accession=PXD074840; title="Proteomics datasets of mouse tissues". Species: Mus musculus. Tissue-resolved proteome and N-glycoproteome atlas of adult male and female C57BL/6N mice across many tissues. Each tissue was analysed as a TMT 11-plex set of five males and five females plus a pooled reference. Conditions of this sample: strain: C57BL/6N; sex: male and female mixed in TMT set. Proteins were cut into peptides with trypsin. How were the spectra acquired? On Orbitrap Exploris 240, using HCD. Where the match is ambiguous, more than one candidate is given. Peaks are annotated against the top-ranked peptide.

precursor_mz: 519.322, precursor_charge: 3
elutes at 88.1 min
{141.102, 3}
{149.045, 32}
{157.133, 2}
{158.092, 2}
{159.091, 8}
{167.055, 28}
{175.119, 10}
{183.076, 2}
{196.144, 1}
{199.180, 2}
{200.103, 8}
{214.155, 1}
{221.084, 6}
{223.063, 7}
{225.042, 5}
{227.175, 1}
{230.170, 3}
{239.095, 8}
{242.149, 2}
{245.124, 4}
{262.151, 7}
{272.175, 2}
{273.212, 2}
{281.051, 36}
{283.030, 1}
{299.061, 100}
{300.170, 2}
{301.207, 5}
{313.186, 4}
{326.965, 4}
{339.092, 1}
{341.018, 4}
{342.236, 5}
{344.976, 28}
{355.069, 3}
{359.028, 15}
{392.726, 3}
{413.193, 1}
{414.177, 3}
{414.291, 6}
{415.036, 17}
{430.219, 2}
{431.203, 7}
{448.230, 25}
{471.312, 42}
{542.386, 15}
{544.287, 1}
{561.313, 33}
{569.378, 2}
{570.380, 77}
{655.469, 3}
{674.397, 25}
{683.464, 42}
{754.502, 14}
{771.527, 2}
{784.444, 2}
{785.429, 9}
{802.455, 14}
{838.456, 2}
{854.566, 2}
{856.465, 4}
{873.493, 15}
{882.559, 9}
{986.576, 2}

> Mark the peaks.
175.119 = y1, 262.151 = y2, 448.230 = y3, 561.313 = y4, 674.397 = y5, 802.455 = y6, 873.493 = y7, 986.576 = y8, 301.207 = b1, 414.291 = b2, 471.312 = b3, 570.380 = b4, 683.464 = b5, 754.502 = b6, 882.559 = b7, 158.092 = y1-17, 245.124 = y2-17, 430.219 = y3-18, 431.203 = y3-17, 544.287 = y4-17, 784.444 = y6-18, 785.429 = y6-17, 392.726 = y6-18^2+, 856.465 = y7-17, 273.212 = a1, 542.386 = a4, 655.469 = a5, 854.566 = a7, 199.180 = int(LI-28), 200.103 = int(AQ), 214.155 = int(QL-28), 227.175 = int(LI), 242.149 = int(QL), 272.175 = int(IW-28), 300.170 = int(IW), 313.186 = int(LAQ), 159.091 = imm. W, 230.170 = whole tag

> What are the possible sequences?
{"(+229.16)-ALGVLAQLIWSR": "99%"}

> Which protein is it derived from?
Citrate synthase, mitochondrial (Cs, Q9CZU6), residues 429 to 440.